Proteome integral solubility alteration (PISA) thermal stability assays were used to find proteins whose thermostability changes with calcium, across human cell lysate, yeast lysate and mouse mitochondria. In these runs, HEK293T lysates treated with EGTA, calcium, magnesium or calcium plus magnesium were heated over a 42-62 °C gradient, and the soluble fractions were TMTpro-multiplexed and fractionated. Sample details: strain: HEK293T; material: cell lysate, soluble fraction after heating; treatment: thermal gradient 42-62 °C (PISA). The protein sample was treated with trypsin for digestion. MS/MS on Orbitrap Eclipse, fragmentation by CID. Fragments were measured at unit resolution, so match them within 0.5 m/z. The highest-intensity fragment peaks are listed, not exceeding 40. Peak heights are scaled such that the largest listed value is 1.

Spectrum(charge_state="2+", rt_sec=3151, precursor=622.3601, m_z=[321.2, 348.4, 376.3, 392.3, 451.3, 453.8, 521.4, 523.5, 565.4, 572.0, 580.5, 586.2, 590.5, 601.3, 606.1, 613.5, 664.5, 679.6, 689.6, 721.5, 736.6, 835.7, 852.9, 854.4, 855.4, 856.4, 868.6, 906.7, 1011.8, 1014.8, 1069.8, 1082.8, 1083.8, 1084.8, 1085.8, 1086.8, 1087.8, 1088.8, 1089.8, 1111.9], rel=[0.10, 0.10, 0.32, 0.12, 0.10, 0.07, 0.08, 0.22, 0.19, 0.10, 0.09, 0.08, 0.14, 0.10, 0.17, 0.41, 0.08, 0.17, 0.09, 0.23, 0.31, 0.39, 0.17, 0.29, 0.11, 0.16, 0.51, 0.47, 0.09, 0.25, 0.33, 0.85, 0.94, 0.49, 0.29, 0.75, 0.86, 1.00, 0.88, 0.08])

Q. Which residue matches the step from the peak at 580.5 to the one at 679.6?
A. The two peaks differ by 99.1; this matches valine (V), residue mass 99.1.

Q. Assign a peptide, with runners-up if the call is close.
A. (+304.21)-AFGVGVAYR [0.99]

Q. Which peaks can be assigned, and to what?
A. y2-NH3+ 321.2, a1+ 348.4, b1+ 376.3, y3-NH3+ 392.3, b2+ 523.5, y5+ 565.4, b3+ 580.5, parent-H2O++ 613.5, y6+ 664.5, b4+ 679.6, y7+ 721.5, b5+ 736.6, b6+ 835.7, y8+ 868.6, b7+ 906.7, b8+ 1069.8

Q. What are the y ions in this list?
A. y5, y6, y7 and y8.

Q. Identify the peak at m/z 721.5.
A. The ion observed at m/z 721.5 is y7+. It represents the last 7 residues (GVGVAYR), charge 1+.

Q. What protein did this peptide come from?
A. Fibronectin type III and SPRY domain-containing protein 1 (FSD1, Q9BTV5), residues 368 to 376.

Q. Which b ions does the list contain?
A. b1, b2, b3, b4, b5, b6, b7 and b8.